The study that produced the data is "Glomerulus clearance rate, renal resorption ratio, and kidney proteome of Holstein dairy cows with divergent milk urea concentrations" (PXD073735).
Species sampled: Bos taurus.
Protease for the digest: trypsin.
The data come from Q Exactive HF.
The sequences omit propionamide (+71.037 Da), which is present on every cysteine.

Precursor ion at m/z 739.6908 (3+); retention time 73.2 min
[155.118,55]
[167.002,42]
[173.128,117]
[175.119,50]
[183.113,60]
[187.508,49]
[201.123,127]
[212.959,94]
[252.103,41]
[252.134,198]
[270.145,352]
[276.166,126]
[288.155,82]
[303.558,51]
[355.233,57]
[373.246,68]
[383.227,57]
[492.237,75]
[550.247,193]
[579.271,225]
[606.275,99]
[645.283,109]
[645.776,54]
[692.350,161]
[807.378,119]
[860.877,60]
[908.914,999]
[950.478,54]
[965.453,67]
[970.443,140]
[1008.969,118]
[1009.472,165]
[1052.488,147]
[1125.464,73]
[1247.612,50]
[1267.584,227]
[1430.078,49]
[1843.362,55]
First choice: LSSLPTTLDPAEYDISSETR + a sodium ion in place of a proton (+21.982 Da) (site open), 90%
Fragment matches:
[155.118,55] [unknown]
[167.002,42] [unknown]
[173.128,117] [a2]
[175.119,50] [y1]
[183.113,60] [b2-H2O]
[187.508,49] [unknown]
[201.123,127] [b2]
[212.959,94] [unknown]
[252.103,41] [unknown]
[252.134,198] [unknown]
[270.145,352] [b3-H2O]
[276.166,126] [y2]
[288.155,82] [b3]
[303.558,51] [unknown]
[355.233,57] [unknown]
[373.246,68] [unknown]
[383.227,57] [b4-H2O]
[492.237,75] [y4]
[550.247,193] [y9^2]
[579.271,225] [y5]
[606.275,99] [unknown]
[645.283,109] [unknown]
[645.776,54] [unknown]
[692.350,161] [y6]
[807.378,119] [y7]
[860.877,60] [unknown]
[908.914,999] [y16^2]
[950.478,54] [b9]
[965.453,67] [y17^2]
[970.443,140] [y8]
[1008.969,118] [y18^2]
[1009.472,165] [y18^2+i]
[1052.488,147] [y19^2]
[1125.464,73] [unknown]
[1247.612,50] [b12]
[1267.584,227] [y11]
[1430.078,49] [unknown]
[1843.362,55] [unknown]